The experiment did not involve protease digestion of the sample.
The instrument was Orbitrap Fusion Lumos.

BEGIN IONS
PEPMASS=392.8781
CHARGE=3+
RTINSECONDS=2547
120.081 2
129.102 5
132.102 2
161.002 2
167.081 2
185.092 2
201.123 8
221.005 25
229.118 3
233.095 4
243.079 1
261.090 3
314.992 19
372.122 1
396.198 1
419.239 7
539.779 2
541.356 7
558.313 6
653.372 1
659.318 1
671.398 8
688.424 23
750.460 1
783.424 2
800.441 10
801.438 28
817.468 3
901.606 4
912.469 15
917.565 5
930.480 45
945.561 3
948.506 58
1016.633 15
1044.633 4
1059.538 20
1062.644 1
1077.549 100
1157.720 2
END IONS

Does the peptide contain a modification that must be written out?
No.

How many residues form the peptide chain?
A total of 9 residues.

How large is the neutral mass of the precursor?
Computed: 1175.612 Da. Method: (m/z − 1.00728) × 3.

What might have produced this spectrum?
VEMEIRPRF
Match confidence: 99%

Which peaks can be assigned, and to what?
ion	m/z
y3 +PRF	419.24
y5 +IR	688.42
y6 +E	817.47
y7 +M	948.51
y8 +E	1077.55
b2 +VE	229.12
y4-NH3	558.31
y5-NH3	671.40
y6-NH3	800.44
y8-H2O	1059.54
a2	201.12
internal EM-CO	233.10
internal EM-H2O	243.08
internal EM	261.09
imm. F	120.08

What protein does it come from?
Dolichyl-diphosphooligosaccharide--protein glycosyltransferase subunit 1 (RPN1, P04843), residues 312 to 320.

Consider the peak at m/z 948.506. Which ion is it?
mz=948.506; ion=y7; description=the last 7 residues (MEIRPRF), charge 1+

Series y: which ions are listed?
y3, y5, y6, y7 and y8.